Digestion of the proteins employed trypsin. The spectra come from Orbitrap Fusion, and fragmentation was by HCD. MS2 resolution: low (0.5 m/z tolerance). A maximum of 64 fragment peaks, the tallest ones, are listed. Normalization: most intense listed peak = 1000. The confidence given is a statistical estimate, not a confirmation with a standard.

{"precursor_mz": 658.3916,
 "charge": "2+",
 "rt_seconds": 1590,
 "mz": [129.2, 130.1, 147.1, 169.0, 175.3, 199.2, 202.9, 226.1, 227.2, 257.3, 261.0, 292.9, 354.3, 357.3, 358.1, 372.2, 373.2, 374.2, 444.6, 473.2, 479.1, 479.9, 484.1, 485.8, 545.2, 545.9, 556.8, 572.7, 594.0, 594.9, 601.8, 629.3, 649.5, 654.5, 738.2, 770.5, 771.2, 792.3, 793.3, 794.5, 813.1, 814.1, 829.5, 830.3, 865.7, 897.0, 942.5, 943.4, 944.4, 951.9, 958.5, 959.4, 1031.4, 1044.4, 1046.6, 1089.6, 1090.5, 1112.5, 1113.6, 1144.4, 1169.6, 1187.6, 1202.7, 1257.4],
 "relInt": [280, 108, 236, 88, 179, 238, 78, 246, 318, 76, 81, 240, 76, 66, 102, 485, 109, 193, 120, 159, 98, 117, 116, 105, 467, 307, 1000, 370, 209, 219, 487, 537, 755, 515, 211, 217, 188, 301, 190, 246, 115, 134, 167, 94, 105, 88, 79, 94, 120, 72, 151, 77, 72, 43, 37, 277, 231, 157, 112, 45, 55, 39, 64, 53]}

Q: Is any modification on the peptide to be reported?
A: No, nothing to report.

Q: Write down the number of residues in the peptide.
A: Its length is 11 residues.

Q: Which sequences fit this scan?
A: ILMEVEKVRAK (very high, 99%)

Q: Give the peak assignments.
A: y1 (147.1), y3 (374.2), y4 (473.2), y7 (829.5), y8 (958.5), y8++ (479.9), y9 (1089.6), y9++ (545.2), y10 (1202.7), y10++ (601.8), b2 (227.2), b3 (358.1), b8 (942.5), b10 (1169.6), a2 (199.2), precursor-H2O++ (649.5), y8 isotope (959.4), y9 isotope (1090.5)

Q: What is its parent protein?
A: Putative RNA-binding protein Luc7-like 1 (Luc7l, Q9CYI4), residues 155 to 165.